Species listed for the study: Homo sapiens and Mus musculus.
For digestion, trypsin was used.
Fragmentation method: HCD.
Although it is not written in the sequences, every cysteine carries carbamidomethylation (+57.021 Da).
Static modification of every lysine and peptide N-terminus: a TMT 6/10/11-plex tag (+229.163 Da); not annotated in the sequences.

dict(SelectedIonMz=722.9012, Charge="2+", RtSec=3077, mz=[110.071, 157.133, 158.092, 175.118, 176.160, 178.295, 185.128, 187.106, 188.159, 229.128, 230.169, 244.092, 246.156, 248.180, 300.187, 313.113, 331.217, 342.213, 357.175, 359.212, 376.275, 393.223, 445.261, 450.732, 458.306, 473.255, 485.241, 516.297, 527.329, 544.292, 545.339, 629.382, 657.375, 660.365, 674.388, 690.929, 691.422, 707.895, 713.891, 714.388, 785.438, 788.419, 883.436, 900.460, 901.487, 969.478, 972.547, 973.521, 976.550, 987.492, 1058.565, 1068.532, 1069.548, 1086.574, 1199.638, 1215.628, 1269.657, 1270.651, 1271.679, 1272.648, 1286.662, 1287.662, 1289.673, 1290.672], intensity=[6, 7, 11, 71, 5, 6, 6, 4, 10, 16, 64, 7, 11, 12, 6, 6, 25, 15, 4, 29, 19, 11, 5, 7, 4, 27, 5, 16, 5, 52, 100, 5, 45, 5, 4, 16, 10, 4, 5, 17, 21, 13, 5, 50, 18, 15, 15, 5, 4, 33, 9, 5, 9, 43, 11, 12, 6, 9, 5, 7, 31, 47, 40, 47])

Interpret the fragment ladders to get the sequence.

From precursor m/z 722.9012 and charge 2+, the neutral mass comes to 1443.788 Da.

y ions read from the C-terminal end; the starting point is water plus a proton (19.018):
y1 175.118: +156.100 = R
y2 246.156: +71.038 = A
y4 458.306: +212.150 = a gap that fits L/I + V (order open)
y5 545.339: +87.033 = S
y6 660.365: +115.026 = D
y7 788.419: +128.054 = Q
y9 972.547: +184.128 = a gap that fits A + L/I (order open)
What is left from the last y ion to MH+: 472.25 = a gap that fits D + Q, or E + N, or G + W, after taking off the terminal +229.16 (order open)

Take a proton (1.007) as the start and read the b series from the N-terminus:
b1 359.212: +358.205 = E with the terminal +229.16
b2 473.255: +114.043 = N
b3 544.292: +71.037 = A
b4 657.375: +113.083 = L/I
b5 785.438: +128.063 = Q
b6 900.460: +115.022 = D
b7 987.492: +87.032 = S
b9 1199.638: +212.146 = a gap that fits L/I + V (order open)
Last b -> MH+ - H2O (whole peptide): 227.15 = a gap that fits A + R, or L/I + N, or Q + V (order open)

So far the sequence reads ENALQDS(212.146 Da)AR, with masses in place of the unread parts. I and L are not distinguished.

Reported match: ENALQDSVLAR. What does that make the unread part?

Gap 212.146 -> VL (212.152)
Peptide mass: 1443.788 Da (calculated).

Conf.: 99%
Peak assignments: y_1 (175.118), y_2 (246.156), y_4 (458.306), y_5 (545.339), y_6 (660.365), y_7 (788.419), y_9 (972.547), b_1 (359.212), b_2 (473.255), b_3 (544.292), b_4 (657.375), b_5 (785.438), b_6 (900.460), b_7 (987.492), b_9 (1199.638), y_1-NH3 (158.092), y_2-NH3 (229.128), y_3-NH3 (342.213), y_5-H2O (527.329), b_6-NH3 (883.436), b_7-H2O (969.478), a_1 (331.217), a_2 (445.261), a_3 (516.297), a_4 (629.382), p-H2O²⁺ (713.891), p-NH3²⁺ (714.388), int(AL-CO) (157.133), int(AL) (185.128), int(SV) (187.106), int(QD) (244.092), int(LQD) (357.175), tag ion (230.169)